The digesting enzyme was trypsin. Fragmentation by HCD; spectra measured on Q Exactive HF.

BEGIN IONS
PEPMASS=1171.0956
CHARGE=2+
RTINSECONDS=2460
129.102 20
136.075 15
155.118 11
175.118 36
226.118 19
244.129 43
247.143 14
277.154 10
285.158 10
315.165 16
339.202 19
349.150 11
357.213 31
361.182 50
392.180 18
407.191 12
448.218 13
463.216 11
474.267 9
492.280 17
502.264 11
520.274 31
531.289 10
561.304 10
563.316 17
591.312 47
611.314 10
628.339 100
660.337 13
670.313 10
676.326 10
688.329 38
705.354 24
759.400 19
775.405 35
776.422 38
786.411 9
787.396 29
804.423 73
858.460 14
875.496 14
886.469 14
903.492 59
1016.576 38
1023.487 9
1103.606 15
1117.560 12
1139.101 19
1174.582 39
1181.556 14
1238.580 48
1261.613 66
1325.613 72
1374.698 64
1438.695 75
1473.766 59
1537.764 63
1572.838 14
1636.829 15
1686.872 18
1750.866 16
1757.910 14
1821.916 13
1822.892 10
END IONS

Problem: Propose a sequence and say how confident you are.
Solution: KDLYANVVLSGGTTM[Oxidation]FPGIGER
How sure: 0.99
Also possible: none in contention

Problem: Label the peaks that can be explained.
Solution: 628.339 y(6), 1438.695 y(14), 804.423 b(7), 1325.613 y(13), 1261.613 y(13)-CH4SO, 1374.698 y(14)-CH4SO, 1537.764 y(15), 1473.766 y(15)-CH4SO, 903.492 b(8), 361.182 y(3), 1238.580 y(12), 591.312 b(5), 244.129 b(2), 1174.582 y(12)-CH4SO, 1016.576 b(9), 688.329 b(6)-NH3, 175.118 y(1), 775.405 y(7), 520.274 b(4), 357.213 b(3), 787.396 b(7)-NH3, 705.354 b(6), 226.118 b(2)-H2O, 339.202 b(3)-H2O, 1139.101 p-CH4SO^2, 1686.872 y(17)-CH4SO, 392.180 int(DLY), 563.316 a(5), 492.280 a(4), 1750.866 y(17), 315.165 int(LSGG), 1103.606 b(10), 136.075 imm(Y), 1636.829 y(16), 886.469 b(8)-NH3, 1572.838 y(16)-CH4SO, 1757.910 y(18)-CH4SO, 875.496 a(8), 1181.556 y(11), 1821.916 y(18), 448.218 int(YANV), 1117.560 y(11)-CH4SO, 463.216 int(DLYA), 349.150 int(YAN), 502.264 b(4)-H2O, 531.289 y(5), 611.314 y(6)-NH3, 277.154 int(LY), 474.267 y(4), 1023.487 y(9), 786.411 b(7)-H2O

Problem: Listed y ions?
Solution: y1, y3, y4, y5, y6, y7, y9, y11, y12, y13, y14, y15, y16, y17 and y18.

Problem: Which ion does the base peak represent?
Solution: The ion at m/z 628.339 is y(6), corresponding to the last 6 residues (PGIGER), charge 1+.

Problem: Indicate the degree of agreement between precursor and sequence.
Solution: Theory gives m/z 1171.0965; the error is then -0.7 ppm.

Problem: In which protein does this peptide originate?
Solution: Actin (PCOR1329_LOCUS33232, A0ABN9SWE4, Prorocentrum cordatum), residues 501 to 522; it is shared, with other genes numbering 8.